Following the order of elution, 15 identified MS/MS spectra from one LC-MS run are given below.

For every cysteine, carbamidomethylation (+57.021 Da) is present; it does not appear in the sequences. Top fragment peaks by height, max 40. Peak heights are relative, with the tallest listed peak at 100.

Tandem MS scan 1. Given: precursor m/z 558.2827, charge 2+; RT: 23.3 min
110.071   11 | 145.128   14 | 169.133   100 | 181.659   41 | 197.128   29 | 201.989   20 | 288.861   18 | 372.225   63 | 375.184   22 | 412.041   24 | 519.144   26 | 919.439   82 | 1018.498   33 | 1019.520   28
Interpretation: PVEETSTPQK (prob. 90%)
Residues the ladder does not order: E3-T7, P8-K10
Peak identities:
169.133  a2
197.128  b2
372.225  y3
919.439  y8
1018.498  y9

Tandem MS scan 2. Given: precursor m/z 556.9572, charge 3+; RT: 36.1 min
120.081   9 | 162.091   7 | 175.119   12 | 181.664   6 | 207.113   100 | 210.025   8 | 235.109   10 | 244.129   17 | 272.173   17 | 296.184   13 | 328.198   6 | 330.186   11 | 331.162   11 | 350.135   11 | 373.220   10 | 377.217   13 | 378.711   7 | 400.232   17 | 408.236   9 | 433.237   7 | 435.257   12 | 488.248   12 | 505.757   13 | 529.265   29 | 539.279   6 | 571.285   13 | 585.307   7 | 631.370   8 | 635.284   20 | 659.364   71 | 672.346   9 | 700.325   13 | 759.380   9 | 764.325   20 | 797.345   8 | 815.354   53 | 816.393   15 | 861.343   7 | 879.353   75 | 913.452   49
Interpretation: RPPGPPGPPGSSGQPAGR (prob. 99%)
Residues the ladder does not order: R1-G4, P5-G7, P15-G17
Peak identities:
175.119  y1
330.186  b7^2
378.711  b8^2
400.232  y4
408.236  b4
505.757  y11^2
571.285  b13^2
585.307  y6
631.370  a7
659.364  b7
672.346  y7
759.380  y8
816.393  y9
913.452  y10
Another precursor seems to contribute: SFDEM[Oxidation]DTPR (2+, m/z 557.23): b2 235.109, y2 272.173, b3 350.135, y3 373.220, y4 488.248, y5 635.284, y6 764.325, y7 879.353

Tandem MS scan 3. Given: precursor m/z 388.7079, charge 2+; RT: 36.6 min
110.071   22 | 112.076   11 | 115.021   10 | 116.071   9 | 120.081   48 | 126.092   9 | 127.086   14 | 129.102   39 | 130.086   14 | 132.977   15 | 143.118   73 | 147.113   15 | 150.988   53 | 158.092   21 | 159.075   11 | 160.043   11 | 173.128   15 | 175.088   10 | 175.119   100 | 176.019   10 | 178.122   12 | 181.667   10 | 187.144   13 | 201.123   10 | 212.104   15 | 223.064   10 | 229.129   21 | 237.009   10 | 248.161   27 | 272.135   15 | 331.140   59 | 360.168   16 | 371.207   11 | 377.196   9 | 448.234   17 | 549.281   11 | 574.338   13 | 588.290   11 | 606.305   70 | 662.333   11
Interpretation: GIGTAMAR (prob. 99%)
Residues the ladder does not order: G1-I2, M6-A7
Peak identities:
143.118  a2
158.092  y1-NH3
175.119  y1
229.129  y2-NH3
360.168  y3-NH3
377.196  y3
448.234  y4
549.281  y5
588.290  y6-H2O
606.305  y6

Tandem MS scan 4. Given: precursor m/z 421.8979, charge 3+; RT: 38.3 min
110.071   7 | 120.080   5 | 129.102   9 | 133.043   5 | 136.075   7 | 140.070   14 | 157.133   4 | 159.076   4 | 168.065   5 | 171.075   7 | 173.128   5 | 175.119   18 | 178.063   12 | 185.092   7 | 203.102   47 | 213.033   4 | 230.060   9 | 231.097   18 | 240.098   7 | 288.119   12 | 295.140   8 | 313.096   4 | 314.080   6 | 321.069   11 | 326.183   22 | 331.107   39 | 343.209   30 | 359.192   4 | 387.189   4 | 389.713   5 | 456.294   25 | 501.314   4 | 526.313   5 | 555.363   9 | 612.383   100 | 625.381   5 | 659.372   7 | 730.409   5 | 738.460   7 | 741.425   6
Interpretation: TGTEHLVHTLR (prob. 90%)
Residues the ladder does not order: T1-G2, T3-H5, H8-L10
Peak identities:
110.071  imm(H)
159.076  b2
175.119  y1
526.313  y4
625.381  y5
738.460  y6
Another precursor seems to contribute: TEGVIPAR (2+, m/z 421.74): b2 231.097, b3 288.119, y3 343.209, b4 387.189, y4 456.294, y5 555.363, y6 612.383, y7 741.425

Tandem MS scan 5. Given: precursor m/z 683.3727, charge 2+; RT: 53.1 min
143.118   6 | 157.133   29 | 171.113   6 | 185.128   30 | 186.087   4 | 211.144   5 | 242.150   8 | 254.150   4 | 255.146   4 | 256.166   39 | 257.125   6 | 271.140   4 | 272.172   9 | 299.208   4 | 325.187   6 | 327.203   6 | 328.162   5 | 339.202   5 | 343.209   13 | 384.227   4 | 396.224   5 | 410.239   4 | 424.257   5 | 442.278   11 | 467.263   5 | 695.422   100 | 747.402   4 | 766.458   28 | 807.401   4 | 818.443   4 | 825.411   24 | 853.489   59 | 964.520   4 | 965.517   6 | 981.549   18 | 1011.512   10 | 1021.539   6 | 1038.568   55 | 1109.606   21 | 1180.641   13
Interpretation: VAAISVPVDHTEK (prob. 90%)
Residues the ladder does not order: V1-A2, S5-V6, P7-K13
Peak identities:
143.118  a2
171.113  b2
242.150  b3
424.257  b5-H2O
807.401  y7-H2O
825.411  y7
1011.512  y9
Another precursor seems to contribute: ALAAGQSAPGVVAPR (2+, m/z 682.89): b2 185.128, b3 256.166, y2 272.172, b4 327.203, y3 343.209, b5 384.227, y4 442.278, y7 695.422, y8 766.458, y9 853.489, y10 981.549, y11 1038.568, y12 1109.606, y13 1180.641

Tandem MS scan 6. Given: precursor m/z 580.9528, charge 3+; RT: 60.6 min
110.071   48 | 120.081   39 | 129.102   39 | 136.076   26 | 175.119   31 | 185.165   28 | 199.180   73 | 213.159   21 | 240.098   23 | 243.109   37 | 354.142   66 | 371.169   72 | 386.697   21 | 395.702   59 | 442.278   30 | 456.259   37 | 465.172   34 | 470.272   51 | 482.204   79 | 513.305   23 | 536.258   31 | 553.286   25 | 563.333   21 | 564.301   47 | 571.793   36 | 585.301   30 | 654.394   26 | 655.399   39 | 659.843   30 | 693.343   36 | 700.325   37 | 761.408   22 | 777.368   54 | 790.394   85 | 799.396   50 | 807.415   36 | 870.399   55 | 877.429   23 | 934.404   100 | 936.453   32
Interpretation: DKIGVM[Oxidation]FGSPETTTGGK (prob. 90%)
Residues the ladder does not order: D1-V5, M6-F7, T12-K17
Peak identities:
120.081  imm(F)
129.102  y1-H2O
386.697  y8-H2O^2
395.702  y8^2
513.305  b5
564.301  y6
693.343  y7
790.394  y8
807.415  b7
877.429  y9
Another precursor seems to contribute: HGVMPATLHVDEPSPR (3+, m/z 581.63): y1 175.119, y4 456.259, y5 585.301, y6 700.325, y7 799.396, y8 936.453

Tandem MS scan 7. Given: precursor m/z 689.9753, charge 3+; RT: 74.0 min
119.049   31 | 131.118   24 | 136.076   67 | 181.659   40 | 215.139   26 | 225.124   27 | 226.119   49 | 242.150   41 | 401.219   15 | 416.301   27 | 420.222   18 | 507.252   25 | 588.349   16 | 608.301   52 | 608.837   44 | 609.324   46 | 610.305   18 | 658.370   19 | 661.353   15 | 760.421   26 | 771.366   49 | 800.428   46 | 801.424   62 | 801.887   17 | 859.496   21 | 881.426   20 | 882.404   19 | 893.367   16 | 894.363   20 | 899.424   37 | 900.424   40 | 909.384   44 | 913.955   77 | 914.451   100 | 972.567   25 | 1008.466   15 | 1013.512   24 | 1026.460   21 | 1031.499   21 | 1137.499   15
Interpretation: EDEYPSTAYLQYTSGSTR (prob. 90%)
Residues the ladder does not order: E1-L10, G15-R18
Peak identities:
136.076  imm(Y)
420.222  y4
507.252  y5
608.301  y6
771.366  y7
882.404  y8-NH3
899.424  y8
900.424  y8 isotope

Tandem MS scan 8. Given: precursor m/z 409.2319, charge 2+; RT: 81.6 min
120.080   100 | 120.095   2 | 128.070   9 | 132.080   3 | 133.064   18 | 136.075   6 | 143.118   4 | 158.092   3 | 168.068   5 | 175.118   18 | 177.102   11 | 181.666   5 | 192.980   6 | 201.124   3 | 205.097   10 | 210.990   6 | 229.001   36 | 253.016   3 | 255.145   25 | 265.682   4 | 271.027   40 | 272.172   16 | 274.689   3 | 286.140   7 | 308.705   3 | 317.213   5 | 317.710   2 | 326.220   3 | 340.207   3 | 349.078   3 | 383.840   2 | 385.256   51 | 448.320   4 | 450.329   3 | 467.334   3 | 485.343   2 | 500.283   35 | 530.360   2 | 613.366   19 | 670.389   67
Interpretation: FGLDLPR (prob. 99%)
Residues the ladder does not order: none
Peak identities:
120.080  imm(F)
158.092  y1-NH3
175.118  y1
177.102  a2
205.097  b2
255.145  y2-NH3
272.172  y2
286.140  GLD internal
385.256  y3
500.283  y4
613.366  y5
670.389  y6

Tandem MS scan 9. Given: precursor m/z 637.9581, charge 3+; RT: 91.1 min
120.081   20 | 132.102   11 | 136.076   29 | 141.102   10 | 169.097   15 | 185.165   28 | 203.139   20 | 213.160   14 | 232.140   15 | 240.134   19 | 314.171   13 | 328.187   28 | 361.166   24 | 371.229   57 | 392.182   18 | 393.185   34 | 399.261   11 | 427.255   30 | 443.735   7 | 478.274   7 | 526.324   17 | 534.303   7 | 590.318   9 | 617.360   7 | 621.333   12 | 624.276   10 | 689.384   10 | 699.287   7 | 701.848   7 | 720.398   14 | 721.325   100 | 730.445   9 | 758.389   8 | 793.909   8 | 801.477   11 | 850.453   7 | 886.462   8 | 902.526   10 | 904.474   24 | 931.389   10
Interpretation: EIDEETVDFIPNYDGR (prob. 90%)
Residues the ladder does not order: E1-D8, F9-I10, N12-D14, G15-R16
Peak identities:
120.081  imm(F)
136.076  imm(Y)
232.140  y2
361.166  y6^2
624.276  y5
699.287  b6-H2O
721.325  y6
931.389  b8
Another precursor seems to contribute: LVDVVYSQPAAL (2+, m/z 637.85): y1 132.102, y2 203.139, b2 213.160, b3 328.187, y4 371.229, b4 427.255, b5 526.324, b6 689.384, b8 904.474

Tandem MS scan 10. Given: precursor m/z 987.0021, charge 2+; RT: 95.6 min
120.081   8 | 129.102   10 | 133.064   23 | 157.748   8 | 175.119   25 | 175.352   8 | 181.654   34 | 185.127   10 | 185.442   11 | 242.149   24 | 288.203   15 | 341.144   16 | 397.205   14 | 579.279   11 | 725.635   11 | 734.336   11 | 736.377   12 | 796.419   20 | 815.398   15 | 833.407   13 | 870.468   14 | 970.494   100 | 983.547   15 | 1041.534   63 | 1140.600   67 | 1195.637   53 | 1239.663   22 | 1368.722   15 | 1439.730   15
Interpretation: GSELFAEVVAPGEAGVAVDR (prob. 90%)
Residues the ladder does not order: G1-F5, P11-D19
Peak identities:
120.081  imm(F)
175.119  y1
734.336  b7
815.398  b8-H2O
833.407  b8
970.494  y10
1041.534  y11
1140.600  y12
1239.663  y13
1368.722  y14
1439.730  y15

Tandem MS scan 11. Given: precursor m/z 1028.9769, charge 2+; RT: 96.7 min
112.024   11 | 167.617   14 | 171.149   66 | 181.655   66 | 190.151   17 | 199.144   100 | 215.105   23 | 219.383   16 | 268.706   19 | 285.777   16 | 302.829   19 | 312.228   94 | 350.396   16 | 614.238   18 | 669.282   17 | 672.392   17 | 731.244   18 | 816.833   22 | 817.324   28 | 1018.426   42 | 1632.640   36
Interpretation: VVLLPDGTEDYWSDEYR (prob. 90%)
Residues the ladder does not order: P5-D10, Y11-W12, S13-R17
Peak identities:
171.149  a2
199.144  b2
312.228  b3
669.282  y5
816.833  y13^2
1018.426  y7
1632.640  y13

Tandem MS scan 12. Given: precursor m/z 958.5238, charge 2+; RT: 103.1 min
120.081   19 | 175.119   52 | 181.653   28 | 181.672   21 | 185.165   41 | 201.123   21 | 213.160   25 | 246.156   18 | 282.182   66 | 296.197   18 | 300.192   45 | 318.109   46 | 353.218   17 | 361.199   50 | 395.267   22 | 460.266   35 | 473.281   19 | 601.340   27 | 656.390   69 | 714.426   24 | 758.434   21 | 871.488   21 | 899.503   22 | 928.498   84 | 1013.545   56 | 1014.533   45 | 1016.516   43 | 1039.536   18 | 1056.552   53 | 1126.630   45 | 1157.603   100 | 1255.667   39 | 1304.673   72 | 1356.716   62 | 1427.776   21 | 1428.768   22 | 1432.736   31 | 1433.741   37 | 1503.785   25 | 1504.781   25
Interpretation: VISIAQFTQGNTPVVWR (prob. 99%)
Residues the ladder does not order: V1-I2, N11-T12, P13-V14
Peak identities:
120.081  imm(F)
175.119  y1
185.165  a2
201.123  IS internal
213.160  b2
282.182  b3-H2O
296.197  PVV internal
300.192  b3
361.199  y2
395.267  b4-H2O
460.266  y3
656.390  y5
871.488  y7
928.498  y8
1039.536  y9-NH3
1056.552  y9
1157.603  y10
1304.673  y11
1432.736  y12
1433.741  y12 isotope
1503.785  y13
1504.781  y13 isotope

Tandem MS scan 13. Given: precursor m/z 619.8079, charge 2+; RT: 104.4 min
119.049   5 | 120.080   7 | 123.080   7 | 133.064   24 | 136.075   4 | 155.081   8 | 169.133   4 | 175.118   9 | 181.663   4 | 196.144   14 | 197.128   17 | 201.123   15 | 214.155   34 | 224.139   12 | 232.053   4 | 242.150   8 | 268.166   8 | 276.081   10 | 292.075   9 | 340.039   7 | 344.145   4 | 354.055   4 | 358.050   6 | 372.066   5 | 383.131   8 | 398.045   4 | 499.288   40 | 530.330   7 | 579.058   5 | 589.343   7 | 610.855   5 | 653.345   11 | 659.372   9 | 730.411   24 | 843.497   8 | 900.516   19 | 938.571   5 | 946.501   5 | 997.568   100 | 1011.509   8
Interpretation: DIDEIFAM[Oxidation]LR (prob. 90%)
Residues the ladder does not order: D1-D3, E4-I5, F6-L9
Peak identities:
120.080  imm(F)
175.118  y1
201.123  a2
344.145  b3
589.343  y5-CH4SO
653.345  y5
946.501  y8-CH4SO

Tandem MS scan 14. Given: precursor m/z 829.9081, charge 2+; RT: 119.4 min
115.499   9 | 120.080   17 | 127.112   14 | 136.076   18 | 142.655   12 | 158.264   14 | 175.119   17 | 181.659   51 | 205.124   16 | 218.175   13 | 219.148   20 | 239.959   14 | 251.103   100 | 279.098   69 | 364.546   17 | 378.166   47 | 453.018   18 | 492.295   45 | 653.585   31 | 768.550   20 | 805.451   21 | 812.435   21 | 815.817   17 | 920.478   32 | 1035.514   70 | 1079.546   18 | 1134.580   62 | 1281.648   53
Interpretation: DYVFVDDVVDAFVR (prob. 99%)
Residues the ladder does not order: D1-Y2, V8-D10, A11-V13
Peak identities:
120.080  imm(F)
136.076  imm(Y)
175.119  y1
251.103  a2
279.098  b2
378.166  b3
492.295  y4
805.451  y7
920.478  y8
1035.514  y9
1134.580  y10
1281.648  y11

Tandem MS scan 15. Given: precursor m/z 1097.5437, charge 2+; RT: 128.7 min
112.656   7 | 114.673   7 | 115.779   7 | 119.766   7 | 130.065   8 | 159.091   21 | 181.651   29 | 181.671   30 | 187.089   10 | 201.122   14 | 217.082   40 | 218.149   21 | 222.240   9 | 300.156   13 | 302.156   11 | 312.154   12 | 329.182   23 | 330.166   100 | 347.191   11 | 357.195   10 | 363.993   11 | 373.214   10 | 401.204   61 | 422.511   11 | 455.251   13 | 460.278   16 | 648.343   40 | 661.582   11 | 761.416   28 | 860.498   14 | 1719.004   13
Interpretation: TDLAVWAEDTMTVIGMIEAK (prob. 90%)
Residues the ladder does not order: T1-D2, V5-T12, G15-M16, A19-K20
Peak identities:
159.091  imm(W)
201.122  y2-NH3
217.082  b2
218.149  y2
300.156  DLA internal
302.156  IGM internal
312.154  b3-H2O
329.182  y3-H2O
330.166  b3
347.191  y3
357.195  AVW internal
401.204  b4
460.278  y4
648.343  y6
761.416  y7
860.498  y8

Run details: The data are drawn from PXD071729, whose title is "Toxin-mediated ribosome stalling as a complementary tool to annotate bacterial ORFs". Biological source: Mycobacterium tuberculosis H37Rv. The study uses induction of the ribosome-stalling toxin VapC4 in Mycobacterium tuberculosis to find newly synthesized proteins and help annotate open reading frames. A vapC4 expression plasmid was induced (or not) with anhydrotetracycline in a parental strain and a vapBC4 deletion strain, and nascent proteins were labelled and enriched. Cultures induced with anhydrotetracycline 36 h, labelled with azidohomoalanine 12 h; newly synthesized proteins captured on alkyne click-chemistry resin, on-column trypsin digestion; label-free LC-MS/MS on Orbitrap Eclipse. Proteolysis was carried out with trypsin. Recorded on Orbitrap Eclipse.